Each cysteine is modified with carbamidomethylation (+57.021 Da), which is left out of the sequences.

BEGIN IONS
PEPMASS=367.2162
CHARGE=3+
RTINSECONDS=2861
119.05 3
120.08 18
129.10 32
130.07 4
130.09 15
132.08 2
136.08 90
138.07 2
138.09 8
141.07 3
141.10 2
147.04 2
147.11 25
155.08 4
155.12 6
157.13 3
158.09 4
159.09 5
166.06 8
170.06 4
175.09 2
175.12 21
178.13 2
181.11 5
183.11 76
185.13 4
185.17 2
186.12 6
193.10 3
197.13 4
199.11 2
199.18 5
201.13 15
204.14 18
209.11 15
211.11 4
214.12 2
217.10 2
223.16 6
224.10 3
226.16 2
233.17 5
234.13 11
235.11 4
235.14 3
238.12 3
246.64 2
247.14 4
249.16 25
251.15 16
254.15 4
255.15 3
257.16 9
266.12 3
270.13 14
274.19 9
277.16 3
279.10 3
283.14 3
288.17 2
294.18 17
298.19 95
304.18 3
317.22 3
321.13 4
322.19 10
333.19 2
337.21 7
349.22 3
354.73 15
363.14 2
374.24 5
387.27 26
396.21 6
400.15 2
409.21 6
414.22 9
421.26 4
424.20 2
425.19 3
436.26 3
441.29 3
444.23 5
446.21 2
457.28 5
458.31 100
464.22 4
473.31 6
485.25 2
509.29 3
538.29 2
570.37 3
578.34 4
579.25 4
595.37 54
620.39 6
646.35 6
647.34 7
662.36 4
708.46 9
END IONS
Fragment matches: {"136.08": "imm Y", "157.13": "int. AI-CO", "158.09": "y1-NH3", "175.12": "y1", "181.11": "int. HA-CO", "185.13": "int. AI", "201.13": "a2", "209.11": "int. HA", "211.11": "b2-H2O", "223.16": "int. LH-CO", "249.16": "int. YL-CO", "251.15": "int. LH", "257.16": "y2-NH3", "274.19": "y2", "277.16": "int. YL", "298.19": "y5++", "322.19": "int. LHA", "354.73": "y6++", "387.27": "y3", "414.22": "int. YLH", "421.26": "int. HAIV", "436.26": "y7++", "441.29": "y4-NH3", "458.31": "y4", "485.25": "int. YLHA", "578.34": "y5-NH3", "595.37": "y5", "708.46": "y6"}
Candidates, best first: {"EVYLHAIVR": "99%"}
Calculated monoisotopic mass: 1098.6186 Da | Error: +7.4 ppm | Cleavages seen: 7 of 8 | Organism: Homo sapiens | Precursor neutral mass: 1098.627 Da

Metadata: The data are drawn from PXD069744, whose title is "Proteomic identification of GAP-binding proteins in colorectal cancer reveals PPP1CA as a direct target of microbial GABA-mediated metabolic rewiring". Species sampled: Homo sapiens. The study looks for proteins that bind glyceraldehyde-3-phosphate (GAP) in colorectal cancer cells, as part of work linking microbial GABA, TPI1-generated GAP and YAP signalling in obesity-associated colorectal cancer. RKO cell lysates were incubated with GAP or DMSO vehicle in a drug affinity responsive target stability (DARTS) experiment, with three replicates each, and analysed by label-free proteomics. Conditions of this sample: strain: RKO; material: cell lysate; health: colorectal cancer; treatment: glyceraldehyde 3-phosphate. The protein sample was treated with trypsin for digestion. Instrument: Orbitrap Fusion Lumos; fragmentation: HCD.